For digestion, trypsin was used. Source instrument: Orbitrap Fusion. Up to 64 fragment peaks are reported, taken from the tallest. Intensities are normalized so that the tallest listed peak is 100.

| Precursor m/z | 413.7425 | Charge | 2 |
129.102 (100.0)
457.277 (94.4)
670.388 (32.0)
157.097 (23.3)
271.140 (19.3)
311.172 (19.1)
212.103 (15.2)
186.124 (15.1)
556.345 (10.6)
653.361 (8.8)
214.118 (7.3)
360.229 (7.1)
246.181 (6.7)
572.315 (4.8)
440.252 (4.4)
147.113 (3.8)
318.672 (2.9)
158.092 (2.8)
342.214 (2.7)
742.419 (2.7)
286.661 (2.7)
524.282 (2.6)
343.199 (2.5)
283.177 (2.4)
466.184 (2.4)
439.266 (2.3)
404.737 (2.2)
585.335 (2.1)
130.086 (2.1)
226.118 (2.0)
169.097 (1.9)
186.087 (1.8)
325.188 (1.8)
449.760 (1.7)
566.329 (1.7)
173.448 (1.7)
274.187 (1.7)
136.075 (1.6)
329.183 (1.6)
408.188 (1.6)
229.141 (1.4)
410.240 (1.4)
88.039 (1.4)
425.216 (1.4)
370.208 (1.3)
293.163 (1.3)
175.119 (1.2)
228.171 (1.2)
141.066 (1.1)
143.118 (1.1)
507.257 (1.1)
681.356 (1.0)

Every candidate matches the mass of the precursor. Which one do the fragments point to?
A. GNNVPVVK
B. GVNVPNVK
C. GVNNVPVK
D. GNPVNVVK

Best fit: B

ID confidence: 99%
Fragment assignments:
- 129.102: a2
- 130.086: y1-NH3
- 147.113: y1
- 157.097: b2
- 186.124: int. VN-CO
- 212.103: int. PN
- 214.118: int. VN
- 228.171: y2-H2O
- 229.141: y4²⁺
- 246.181: y2
- 271.140: b3
- 311.172: int. NVP
- 342.214: y3-H2O
- 343.199: y3-NH3
- 370.208: b4
- 404.737: parent-H2O²⁺
- 410.240: int. VNVP
- 425.216: int. NVPN
- 439.266: y4-H2O
- 440.252: y4-NH3
- 457.277: y4
- 556.345: y5
- 653.361: y6-NH3
- 670.388: y6